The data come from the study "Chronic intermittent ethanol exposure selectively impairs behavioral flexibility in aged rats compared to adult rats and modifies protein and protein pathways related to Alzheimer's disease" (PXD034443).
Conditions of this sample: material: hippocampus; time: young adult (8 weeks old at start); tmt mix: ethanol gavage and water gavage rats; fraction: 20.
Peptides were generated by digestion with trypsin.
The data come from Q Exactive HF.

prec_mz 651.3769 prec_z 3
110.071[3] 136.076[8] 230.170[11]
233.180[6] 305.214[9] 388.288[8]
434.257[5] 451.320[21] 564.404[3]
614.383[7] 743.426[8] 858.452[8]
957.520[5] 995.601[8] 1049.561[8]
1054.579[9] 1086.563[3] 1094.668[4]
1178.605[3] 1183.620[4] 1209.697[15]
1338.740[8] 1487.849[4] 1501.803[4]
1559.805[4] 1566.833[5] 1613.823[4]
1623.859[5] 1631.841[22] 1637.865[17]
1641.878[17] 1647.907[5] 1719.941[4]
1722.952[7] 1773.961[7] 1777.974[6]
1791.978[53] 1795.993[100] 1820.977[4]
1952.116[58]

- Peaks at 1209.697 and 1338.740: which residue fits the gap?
  Delta = 129.043; match: glutamate (E) (residue mass 129.043).

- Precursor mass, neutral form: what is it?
  It comes to 1951.109 Da, via (m/z − 1.00728) × 3.

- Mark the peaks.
  451.320,y(1) +K[+304.2071]
614.383,y(2) +Y
743.426,y(3) +E
858.452,y(4) +D
957.520,y(5) +V
1086.563,y(6) +E
434.257,b(1) +[+304.2071]-E
995.601,b(3) +K[+304.2071]E
1094.668,b(4) +V
1209.697,b(5) +D
1338.740,b(6) +E
1501.803,b(7) +Y
1952.116,parent
136.076,imm Y
305.214,whole tag

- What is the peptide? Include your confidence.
  - [+304.2071]-EK[+304.2071]EVDEYK[+304.2071]: 99%

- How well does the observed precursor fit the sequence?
  The computed m/z is 651.3767; the error is therefore +0.2 ppm.

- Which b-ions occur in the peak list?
  b1, b3, b4, b5, b6 and b7.